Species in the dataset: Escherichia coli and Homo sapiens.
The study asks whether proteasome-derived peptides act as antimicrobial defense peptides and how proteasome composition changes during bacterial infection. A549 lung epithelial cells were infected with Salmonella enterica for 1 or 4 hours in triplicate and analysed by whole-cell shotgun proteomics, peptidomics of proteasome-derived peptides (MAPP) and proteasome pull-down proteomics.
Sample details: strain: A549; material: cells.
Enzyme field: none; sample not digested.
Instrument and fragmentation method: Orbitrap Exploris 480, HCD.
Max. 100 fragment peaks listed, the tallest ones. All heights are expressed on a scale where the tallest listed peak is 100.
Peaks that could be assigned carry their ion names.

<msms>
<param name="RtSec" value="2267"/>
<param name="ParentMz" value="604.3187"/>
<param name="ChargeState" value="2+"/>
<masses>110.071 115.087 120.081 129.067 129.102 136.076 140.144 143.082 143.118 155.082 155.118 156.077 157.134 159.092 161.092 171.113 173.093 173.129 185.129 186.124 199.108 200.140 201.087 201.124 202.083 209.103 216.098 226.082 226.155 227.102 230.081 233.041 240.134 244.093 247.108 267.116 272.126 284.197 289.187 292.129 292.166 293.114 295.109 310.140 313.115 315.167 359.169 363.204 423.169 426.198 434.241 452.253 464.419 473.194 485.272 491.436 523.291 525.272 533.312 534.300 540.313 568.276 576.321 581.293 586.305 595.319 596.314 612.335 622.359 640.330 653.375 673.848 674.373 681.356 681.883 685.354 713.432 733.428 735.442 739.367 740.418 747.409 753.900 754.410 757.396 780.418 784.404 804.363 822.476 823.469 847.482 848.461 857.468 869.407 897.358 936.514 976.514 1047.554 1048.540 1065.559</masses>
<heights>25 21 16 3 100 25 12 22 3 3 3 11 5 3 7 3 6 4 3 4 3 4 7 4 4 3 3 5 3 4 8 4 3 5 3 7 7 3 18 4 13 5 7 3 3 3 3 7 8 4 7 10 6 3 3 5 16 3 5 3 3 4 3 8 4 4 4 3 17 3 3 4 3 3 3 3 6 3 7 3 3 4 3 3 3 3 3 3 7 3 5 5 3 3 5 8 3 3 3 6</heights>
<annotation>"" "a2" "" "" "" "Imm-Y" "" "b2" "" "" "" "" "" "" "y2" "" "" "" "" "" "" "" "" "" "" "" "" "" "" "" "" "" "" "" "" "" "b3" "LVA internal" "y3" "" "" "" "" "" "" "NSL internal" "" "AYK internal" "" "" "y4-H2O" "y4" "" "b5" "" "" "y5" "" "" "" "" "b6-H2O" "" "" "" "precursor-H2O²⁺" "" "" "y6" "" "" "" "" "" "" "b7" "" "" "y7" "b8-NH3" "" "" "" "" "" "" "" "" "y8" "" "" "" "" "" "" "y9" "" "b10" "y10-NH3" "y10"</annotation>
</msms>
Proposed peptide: AAENSLVAYKAA
Probability: 99%
Modifications: none; Chemical formula: C53H86N14O18; Monoisotopic mass: 1206.6245 Da; Error: -1.3 ppm; Explained intensity: 32%; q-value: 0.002